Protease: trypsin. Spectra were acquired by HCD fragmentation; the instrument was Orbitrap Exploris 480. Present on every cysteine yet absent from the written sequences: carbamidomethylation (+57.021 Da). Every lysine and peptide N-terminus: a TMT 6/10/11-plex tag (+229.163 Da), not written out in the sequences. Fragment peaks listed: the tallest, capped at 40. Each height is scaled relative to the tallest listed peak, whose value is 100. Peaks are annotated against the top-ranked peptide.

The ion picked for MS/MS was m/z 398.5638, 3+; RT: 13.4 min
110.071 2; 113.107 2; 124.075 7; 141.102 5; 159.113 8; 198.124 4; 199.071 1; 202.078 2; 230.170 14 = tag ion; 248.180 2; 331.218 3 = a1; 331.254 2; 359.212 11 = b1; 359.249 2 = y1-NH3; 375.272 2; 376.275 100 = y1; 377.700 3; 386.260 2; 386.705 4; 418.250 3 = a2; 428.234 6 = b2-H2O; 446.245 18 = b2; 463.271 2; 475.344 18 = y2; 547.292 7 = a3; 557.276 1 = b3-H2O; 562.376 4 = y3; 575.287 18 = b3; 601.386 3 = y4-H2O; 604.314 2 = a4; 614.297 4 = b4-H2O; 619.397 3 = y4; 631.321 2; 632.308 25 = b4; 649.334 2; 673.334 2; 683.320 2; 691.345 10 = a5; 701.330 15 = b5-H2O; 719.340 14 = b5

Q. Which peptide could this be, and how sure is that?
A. ESEGSVK (confidence 99%)